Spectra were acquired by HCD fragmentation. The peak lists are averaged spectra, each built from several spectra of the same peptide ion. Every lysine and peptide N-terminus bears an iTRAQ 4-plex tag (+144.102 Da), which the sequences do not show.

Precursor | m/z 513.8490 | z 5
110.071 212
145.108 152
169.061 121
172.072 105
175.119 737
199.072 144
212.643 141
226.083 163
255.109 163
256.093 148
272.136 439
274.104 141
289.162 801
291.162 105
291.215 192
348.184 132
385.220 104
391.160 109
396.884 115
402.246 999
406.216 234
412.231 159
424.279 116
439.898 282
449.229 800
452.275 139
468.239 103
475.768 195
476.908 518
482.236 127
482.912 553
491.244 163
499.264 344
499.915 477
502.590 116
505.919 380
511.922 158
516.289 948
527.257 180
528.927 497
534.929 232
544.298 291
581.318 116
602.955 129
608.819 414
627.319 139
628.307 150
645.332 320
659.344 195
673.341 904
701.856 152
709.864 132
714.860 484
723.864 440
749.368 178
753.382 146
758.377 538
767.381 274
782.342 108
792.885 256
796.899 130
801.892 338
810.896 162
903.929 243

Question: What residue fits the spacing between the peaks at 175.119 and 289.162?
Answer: It works out to 114.043, which fits asparagine (N) (residue mass 114.043).

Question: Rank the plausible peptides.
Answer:
1. IGHENVRHEETSSEGNENLNR (99%)

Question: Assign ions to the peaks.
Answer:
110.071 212 imm H
145.108 152 intact tag
169.061 121 ?
172.072 105 int. GN
175.119 737 y1
199.072 144 ?
212.643 141 ?
226.083 163 ?
255.109 163 ?
256.093 148 int. SEG-H2O
272.136 439 y2-NH3
274.104 141 int. SEG
289.162 801 y2
291.162 105 b4++
291.215 192 ?
348.184 132 b5++
385.220 104 y3-NH3
391.160 109 ?
396.884 115 ?
402.246 999 y3
406.216 234 b9+++
412.231 159 ?
424.279 116 a3
439.898 282 ?
449.229 800 b10+++
452.275 139 b3
468.239 103 ?
475.768 195 b7++
476.908 518 ?
482.236 127 ?
482.912 553 b11+++
491.244 163 ?
499.264 344 y4-NH3
499.915 477 ?
502.590 116 ?
505.919 380 ?
511.922 158 b12+++
516.289 948 y4
527.257 180 ?
528.927 497 ?
534.929 232 ?
544.298 291 b8++
581.318 116 b4
602.955 129 b15+++
608.819 414 b9++
627.319 139 y5-H2O
628.307 150 y5-NH3
645.332 320 y5
659.344 195 ?
673.341 904 b10++
701.856 152 ?
709.864 132 ?
714.860 484 b11-H2O++
723.864 440 b11++
749.368 178 ?
753.382 146 ?
758.377 538 b12-H2O++
767.381 274 b12++
782.342 108 ?
792.885 256 ?
796.899 130 ?
801.892 338 b13-H2O++
810.896 162 b13++
903.929 243 b15++

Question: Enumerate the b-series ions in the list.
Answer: b3, b4, b5, b7, b8, b9, b10, b11, b12, b13 and b15.

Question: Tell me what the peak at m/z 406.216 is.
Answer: m/z 406.216 corresponds to b9+++, i.e. the first 9 residues (IGHENVRHE), charge 3+.